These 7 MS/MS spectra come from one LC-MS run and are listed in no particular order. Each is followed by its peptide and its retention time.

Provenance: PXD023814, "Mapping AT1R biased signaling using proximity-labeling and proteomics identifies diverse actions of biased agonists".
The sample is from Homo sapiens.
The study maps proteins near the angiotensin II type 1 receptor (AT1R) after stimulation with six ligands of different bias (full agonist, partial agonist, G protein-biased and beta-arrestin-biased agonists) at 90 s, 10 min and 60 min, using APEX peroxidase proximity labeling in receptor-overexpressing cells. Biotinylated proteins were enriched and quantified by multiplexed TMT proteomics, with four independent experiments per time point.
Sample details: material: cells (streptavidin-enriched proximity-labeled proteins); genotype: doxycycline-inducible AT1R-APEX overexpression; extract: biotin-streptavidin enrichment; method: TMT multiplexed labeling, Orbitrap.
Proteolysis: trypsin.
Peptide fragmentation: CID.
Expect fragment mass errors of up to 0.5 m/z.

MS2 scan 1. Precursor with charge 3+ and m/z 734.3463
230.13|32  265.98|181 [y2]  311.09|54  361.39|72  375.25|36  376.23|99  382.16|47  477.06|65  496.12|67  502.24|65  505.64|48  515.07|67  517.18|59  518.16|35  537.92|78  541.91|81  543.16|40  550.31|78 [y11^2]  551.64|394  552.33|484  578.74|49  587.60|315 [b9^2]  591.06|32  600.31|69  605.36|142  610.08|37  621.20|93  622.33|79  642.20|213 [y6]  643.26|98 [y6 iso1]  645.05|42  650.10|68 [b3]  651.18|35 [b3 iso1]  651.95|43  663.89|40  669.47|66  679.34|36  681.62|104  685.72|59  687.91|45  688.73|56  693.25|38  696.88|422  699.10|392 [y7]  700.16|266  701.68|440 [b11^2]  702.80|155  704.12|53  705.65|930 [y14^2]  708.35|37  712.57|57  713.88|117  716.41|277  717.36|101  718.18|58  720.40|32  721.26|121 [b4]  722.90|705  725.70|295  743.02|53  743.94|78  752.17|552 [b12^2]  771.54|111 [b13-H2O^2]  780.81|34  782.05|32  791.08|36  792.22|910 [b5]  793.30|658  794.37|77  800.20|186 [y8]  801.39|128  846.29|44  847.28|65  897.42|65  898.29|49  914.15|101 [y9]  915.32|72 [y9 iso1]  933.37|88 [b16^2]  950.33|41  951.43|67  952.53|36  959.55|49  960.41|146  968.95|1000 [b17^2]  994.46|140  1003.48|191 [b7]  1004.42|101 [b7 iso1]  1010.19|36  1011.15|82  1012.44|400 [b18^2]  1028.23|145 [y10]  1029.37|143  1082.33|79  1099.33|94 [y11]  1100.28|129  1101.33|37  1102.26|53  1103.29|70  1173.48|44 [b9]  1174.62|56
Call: [+229.1629]-YQEAAPNVANNTGPHAASC[+57.0215], near certain, 99%
RT (min): 18.3

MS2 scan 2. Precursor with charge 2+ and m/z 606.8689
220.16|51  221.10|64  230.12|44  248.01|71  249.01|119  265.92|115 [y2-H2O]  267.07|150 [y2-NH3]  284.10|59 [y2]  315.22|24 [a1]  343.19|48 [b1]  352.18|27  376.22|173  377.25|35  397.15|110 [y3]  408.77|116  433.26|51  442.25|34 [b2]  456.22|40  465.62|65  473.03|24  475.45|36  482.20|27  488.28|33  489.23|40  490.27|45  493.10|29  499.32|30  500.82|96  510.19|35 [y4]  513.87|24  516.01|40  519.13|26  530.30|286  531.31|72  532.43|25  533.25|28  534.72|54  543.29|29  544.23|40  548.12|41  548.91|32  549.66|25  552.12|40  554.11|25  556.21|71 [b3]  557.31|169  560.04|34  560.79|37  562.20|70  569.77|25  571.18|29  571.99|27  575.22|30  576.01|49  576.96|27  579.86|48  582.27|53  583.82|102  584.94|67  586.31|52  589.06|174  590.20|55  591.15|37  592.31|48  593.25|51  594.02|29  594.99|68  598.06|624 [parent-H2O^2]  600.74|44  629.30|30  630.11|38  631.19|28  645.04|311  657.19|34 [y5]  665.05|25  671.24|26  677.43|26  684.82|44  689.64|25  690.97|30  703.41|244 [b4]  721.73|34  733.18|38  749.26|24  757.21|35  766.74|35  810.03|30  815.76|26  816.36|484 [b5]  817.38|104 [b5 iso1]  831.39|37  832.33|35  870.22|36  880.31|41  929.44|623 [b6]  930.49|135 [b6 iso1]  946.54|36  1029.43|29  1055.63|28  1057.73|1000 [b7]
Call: [+229.1629]-IVNFLLQH, near certain, 99%
RT (min): 72.8

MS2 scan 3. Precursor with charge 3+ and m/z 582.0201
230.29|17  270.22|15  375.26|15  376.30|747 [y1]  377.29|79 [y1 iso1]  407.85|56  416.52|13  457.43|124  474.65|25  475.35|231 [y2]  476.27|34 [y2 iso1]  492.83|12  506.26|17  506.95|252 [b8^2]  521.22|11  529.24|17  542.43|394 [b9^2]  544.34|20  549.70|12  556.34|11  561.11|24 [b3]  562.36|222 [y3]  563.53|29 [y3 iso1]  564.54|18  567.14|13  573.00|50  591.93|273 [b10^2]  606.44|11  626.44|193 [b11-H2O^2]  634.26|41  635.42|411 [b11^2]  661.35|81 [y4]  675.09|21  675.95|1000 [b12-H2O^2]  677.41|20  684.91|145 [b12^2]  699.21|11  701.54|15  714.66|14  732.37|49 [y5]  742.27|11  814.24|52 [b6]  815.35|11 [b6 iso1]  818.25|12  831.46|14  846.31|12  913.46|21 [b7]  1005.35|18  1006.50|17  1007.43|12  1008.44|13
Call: [+229.1629]-SPM[+15.9949]PGVVVAVSVK[+229.1629], very likely, 95%
RT (min): 48.3

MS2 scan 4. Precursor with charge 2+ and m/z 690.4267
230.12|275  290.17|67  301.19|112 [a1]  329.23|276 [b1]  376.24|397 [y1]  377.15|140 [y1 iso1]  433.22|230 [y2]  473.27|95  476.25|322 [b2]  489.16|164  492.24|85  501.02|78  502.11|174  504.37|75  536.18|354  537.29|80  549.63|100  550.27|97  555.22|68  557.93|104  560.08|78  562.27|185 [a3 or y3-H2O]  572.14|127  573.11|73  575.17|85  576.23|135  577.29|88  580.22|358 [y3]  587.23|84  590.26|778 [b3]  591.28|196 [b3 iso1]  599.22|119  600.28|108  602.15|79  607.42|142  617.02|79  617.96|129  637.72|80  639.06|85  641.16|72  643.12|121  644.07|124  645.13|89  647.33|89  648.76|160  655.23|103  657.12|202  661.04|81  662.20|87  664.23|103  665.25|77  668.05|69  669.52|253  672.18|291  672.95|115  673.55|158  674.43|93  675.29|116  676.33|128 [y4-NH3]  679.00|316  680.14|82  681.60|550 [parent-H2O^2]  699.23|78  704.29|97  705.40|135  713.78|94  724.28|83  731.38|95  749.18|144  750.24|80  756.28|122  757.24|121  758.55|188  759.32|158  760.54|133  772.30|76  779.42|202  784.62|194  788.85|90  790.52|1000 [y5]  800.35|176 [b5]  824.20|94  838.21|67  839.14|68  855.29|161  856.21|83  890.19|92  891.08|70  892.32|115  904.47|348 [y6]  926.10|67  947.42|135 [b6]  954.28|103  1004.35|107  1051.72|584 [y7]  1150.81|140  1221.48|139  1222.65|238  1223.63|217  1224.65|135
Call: [+229.1629]-VFNPIFGK[+229.1629], near certain, 98%
RT (min): 65.0

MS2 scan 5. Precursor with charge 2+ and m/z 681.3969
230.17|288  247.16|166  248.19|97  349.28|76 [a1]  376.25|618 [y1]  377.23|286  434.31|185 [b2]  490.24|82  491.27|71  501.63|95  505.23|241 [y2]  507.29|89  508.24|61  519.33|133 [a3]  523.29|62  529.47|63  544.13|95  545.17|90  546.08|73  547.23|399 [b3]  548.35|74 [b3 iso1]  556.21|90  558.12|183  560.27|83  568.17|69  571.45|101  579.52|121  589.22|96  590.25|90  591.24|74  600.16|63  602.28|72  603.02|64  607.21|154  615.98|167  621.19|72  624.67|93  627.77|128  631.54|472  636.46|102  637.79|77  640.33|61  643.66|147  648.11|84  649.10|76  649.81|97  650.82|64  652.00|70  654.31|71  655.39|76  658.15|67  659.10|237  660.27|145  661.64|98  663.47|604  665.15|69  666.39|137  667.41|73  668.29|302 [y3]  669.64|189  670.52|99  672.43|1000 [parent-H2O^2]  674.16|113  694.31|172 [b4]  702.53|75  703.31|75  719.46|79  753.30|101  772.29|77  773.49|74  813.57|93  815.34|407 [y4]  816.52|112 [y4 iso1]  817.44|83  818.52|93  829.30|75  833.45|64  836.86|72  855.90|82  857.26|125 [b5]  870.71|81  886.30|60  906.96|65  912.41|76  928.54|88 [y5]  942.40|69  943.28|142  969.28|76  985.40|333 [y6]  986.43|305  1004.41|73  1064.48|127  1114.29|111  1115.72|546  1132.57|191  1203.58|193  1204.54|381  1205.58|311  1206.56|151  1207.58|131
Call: [+229.1629]-FGLFYEK[+229.1629], near certain, 99%
RT (min): 62.2

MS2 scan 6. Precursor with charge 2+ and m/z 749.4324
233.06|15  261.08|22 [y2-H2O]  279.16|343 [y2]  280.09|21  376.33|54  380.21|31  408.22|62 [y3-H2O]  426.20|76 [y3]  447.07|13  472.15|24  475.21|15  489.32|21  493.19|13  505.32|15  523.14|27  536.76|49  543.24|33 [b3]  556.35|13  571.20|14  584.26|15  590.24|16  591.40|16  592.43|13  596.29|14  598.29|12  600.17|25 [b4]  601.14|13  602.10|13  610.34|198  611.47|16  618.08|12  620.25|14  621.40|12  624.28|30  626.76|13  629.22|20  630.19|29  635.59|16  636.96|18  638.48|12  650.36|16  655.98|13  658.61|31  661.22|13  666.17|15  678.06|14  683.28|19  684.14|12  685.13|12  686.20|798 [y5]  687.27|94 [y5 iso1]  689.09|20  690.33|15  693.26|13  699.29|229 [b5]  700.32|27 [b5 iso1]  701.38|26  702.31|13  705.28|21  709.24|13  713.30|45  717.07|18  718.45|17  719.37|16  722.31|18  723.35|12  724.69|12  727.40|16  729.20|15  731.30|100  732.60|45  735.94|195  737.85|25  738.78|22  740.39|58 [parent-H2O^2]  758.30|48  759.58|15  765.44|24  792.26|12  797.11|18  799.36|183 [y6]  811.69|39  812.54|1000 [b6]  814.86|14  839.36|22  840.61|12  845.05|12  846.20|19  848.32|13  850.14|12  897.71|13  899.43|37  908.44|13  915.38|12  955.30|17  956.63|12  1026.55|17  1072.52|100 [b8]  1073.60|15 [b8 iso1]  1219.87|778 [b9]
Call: [+229.1629]-SIIGVIPYFPY, near certain, 99%
RT (min): 102.1

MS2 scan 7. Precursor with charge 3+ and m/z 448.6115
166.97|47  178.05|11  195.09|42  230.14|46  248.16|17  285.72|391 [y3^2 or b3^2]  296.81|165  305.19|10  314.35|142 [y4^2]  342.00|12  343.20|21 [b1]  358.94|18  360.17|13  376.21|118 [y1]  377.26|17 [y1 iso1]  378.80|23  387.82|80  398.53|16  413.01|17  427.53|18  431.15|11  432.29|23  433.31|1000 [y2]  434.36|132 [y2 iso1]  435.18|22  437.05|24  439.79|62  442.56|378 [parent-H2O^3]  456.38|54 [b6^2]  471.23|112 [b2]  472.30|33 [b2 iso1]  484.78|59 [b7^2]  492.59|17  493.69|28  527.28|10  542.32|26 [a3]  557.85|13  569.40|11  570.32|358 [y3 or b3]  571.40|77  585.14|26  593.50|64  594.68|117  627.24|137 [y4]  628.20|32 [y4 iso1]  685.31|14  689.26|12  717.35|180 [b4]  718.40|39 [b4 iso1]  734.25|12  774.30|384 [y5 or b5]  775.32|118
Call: [+229.1629]-LQVFGHGK[+229.1629], near certain, 99%
RT (min): 32.3